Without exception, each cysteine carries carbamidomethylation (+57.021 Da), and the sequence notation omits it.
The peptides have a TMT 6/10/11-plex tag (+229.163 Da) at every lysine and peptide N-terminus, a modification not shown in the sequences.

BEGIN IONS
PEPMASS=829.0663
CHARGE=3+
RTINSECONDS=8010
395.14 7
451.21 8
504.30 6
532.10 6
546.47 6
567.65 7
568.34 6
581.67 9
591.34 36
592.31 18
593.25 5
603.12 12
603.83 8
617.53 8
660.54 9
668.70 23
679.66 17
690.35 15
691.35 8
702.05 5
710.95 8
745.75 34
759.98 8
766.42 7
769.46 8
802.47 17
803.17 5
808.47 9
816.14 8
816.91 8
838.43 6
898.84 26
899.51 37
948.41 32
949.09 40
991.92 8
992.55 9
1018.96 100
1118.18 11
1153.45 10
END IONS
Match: YTPSGQAGAAASES[+27.9949]LFVSNHAY (0.25) / YTPSGQAGAAAS[+27.9949]ESLFVSNHAY (0.10)
Measured neutral mass: 2484.177 Da
Ions assigned, taking the likeliest candidate: 504.30 y4+ | 591.34 y5+ or b3+ | 603.12 b11++ | 660.54 b4-H2O+ | 690.35 y6+ | 691.35 y6+ isotope | 702.05 b13-H2O++ | 710.95 b13++ | 816.14 b15-H2O++ | 898.84 b16++ | 948.41 b17++ or y19++ | 991.92 b18++

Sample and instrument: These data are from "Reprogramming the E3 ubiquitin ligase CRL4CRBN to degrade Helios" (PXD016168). Source species: Homo sapiens. Experimental condition: run type: fraction series; strain: Jurkat; material: cells; health: T-cell acute lymphoblastic leukemia cell line; time: 4 hours; tmt channels: vehicle (DMSO) x3, ALV1 1 µM, ALV2 1 µM; fraction: 18. Digested with trypsin. MS instrument: Orbitrap Fusion Lumos | fragmentation: CID. Expect fragment mass errors of up to 0.5 m/z.